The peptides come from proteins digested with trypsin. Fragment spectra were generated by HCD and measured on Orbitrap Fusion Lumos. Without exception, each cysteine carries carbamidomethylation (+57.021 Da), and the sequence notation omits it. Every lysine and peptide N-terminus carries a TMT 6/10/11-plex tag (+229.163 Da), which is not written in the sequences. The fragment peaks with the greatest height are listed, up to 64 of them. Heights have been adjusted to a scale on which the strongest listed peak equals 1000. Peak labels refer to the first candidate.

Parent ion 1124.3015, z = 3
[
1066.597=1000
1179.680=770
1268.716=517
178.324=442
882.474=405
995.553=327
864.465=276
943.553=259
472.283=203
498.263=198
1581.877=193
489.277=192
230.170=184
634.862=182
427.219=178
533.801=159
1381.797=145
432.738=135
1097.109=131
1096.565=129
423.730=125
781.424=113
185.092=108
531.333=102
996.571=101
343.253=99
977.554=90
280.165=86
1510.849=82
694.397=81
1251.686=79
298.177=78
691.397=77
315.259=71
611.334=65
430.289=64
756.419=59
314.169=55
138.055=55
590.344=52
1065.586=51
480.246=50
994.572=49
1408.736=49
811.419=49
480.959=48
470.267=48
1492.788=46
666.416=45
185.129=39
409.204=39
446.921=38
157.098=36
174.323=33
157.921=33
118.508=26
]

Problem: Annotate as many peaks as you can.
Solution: b8 at 1066.597; b9 at 1179.680; y8 at 1268.716; b6 at 882.474; b7 at 995.553; b6-H2O at 864.465; y5 at 943.553; y5++ at 472.283; y11 at 1581.877; intact tag at 230.170; y8++ at 634.862; int PSIE at 427.219; y9 at 1381.797; b5 at 781.424; int PS at 185.092; b3 at 531.333; b1 at 343.253; b7-H2O at 977.554; int IPS-H2O at 280.165; y10 at 1510.849; b4 at 694.397; y8-NH3 at 1251.686; int IPS at 298.177; y9++ at 691.397; a1 at 315.259; int PSIEAI at 611.334; b2 at 430.289; int IEA at 314.169; int IA at 185.129; int PS-CO at 157.098

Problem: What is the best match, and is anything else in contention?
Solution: ISTYSTIAIPSIEAIAELPLDYKFTR
Assignment confidence: high, 99%

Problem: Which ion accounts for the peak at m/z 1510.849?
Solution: Identity of m/z 1510.849: y10 - the last 10 residues (ELPLDYKFTR), charge 1+.

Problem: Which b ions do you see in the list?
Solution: b1, b2, b3, b4, b5, b6, b7, b8 and b9.